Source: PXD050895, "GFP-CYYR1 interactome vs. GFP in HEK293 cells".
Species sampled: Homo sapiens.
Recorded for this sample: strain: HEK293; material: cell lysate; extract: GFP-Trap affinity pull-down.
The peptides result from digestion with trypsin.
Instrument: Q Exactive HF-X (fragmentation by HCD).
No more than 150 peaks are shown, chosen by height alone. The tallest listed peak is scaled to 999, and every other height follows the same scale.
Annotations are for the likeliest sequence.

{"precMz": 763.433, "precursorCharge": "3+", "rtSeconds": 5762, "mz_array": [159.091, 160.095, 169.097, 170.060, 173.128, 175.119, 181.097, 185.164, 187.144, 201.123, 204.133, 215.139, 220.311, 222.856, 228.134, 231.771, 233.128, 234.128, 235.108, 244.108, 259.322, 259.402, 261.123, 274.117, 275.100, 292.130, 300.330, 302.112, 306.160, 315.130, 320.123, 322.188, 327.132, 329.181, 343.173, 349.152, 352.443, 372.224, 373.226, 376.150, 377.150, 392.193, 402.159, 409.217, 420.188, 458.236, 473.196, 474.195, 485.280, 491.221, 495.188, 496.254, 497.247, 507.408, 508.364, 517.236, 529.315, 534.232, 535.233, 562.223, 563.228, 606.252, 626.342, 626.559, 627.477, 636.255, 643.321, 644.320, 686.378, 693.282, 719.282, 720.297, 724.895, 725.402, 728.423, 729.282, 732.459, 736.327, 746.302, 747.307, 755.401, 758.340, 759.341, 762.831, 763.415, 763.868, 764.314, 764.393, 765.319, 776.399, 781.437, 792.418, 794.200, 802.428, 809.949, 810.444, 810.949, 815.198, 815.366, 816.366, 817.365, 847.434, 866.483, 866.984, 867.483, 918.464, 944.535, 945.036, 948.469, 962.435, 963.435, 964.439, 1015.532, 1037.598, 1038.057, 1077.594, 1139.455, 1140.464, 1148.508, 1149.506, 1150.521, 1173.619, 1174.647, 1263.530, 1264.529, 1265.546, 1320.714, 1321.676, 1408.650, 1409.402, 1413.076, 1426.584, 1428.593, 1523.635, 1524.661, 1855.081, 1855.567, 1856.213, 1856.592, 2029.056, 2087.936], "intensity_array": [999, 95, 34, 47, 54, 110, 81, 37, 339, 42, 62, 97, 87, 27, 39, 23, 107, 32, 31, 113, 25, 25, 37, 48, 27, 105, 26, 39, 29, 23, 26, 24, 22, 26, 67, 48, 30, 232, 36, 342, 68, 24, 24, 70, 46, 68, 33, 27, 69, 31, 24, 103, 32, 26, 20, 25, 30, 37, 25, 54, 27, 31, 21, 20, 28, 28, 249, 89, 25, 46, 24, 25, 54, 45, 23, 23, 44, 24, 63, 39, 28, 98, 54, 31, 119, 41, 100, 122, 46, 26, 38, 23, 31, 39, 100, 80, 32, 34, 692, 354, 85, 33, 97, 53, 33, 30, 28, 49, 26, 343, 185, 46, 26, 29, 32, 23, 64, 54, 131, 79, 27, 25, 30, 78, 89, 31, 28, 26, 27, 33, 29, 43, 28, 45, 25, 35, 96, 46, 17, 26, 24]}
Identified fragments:
* 159.091 = imm W
* 160.095 = imm W iso1
* 187.144 = a2
* 204.133 = y2
* 215.139 = b2
* 228.134 = internal GLG
* 343.173 = internal WGV
* 372.224 = y4
* 373.226 = y4 iso1
* 458.236 = b4
* 724.895 = y14(2+)
* 725.402 = y14(2+) iso1
* 728.423 = y7
* 781.437 = y15(2+)
* 809.949 = y16(2+)
* 810.444 = y16(2+) iso1
* 810.949 = y16(2+) iso2
* 866.483 = y17(2+)
* 866.984 = y17(2+) iso1
* 867.483 = y17(2+) iso2
* 944.535 = y19(2+)
* 945.036 = y19(2+) iso1
* 1320.714 = y12
Best match: TIWGVLGLGAFGFQLKEVPAGK
P(correct): 90%
Runners-up: none close
PTMs: none
Molecular formula: C110H170N26O27
Theoretical neutral mass: 2287.2729 Da
Share of listed intensity explained: 27%
Cleavages seen: 11 of 21
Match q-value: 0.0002
Protein: 3'(2'),5'-bisphosphate nucleotidase 1 (BPNT1, O95861)
Position in protein: 168-189
Species: Homo sapiens
Observed mass: 2287.277 Da
Order not shown by the fragments: T1-I2, G9-A10, F11-L15, K16-V18, P19-A20, G21-K22
Probably co-isolated: YQGAADSAPYDWFGDFSSFR, 3+, precursor 762.99. Ions: y1 175.119, b2 292.130, y2 322.188, b3 349.152, y3 409.217, b4 420.188, b5 491.221, b6 606.252, y5 643.321, b7 693.282, y6 758.340, b8 764.314, y7 815.366, y8 962.435, b11 1139.455, y9 1148.508, y10 1263.530